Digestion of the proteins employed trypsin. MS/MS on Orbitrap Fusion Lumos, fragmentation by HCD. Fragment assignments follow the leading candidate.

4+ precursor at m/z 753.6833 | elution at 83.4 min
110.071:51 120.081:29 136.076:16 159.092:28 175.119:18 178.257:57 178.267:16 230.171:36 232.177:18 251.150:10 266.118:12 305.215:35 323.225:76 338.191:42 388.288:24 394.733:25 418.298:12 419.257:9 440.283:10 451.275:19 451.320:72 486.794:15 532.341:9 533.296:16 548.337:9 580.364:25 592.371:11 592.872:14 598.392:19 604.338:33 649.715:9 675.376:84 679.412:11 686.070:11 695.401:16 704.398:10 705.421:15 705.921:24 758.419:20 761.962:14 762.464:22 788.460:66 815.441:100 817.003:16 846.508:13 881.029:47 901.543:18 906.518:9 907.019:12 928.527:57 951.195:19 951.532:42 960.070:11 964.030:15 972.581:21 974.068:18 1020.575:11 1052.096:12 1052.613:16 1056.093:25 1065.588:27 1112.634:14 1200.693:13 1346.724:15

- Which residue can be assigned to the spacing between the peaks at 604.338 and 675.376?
  A difference of 71.038 is observed; it matches alanine (A), residue mass 71.037.

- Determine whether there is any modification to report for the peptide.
  Affirmative: a TMTpro tag on the N-terminus, a TMTpro tag on K10, carbamidomethylation on C16 and a TMTpro tag on K18.

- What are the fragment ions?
  451.320 [y1]; 598.392 [y2]; 758.419 [y3]; 815.441 [y4]; 928.527 [y5]; 1065.588 [y6]; 533.296 [y6++]; 906.518 [y9++]; 964.030 [y10++]; 1020.575 [y11++]; 1056.093 [y12++]; 704.398 [y12+++]; 1112.634 [y13++]; 419.257 [b1]; 604.338 [b3]; 675.376 [b4]; 788.460 [b5]; 901.543 [b6]; 972.581 [b7]; 1200.693 [b9]; 817.003 [b10++]; 881.029 [b11++]; 974.068 [b12++]; 695.401 [b13+++]; 251.150 [internal-HL]; 548.337 [internal-DK(tmtpro)]; 110.071 [Imm-H]; 120.081 [Imm-F]; 159.092 [Imm-W]; 305.215 [cleaved tag]; 907.019 [y9++ iso1]

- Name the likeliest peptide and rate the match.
  - (tmtpro)-NGQALLALDK(tmtpro)QWHLGC(cam)FK(tmtpro), probability 0.99

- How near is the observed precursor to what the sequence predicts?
  Calculated m/z: 753.6822; error: +1.5 ppm.

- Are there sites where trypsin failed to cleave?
  Total missed: 1 (after K10).

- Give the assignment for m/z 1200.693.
  The peak at m/z 1200.693 is assigned to b9, which represents the first 9 residues (NGQALLALD), charge 1+.

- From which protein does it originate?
  Actin-binding LIM protein 1 (Ablim1, Q8K4G5), residues 235 to 252 (other genes whose proteins hold it: 1).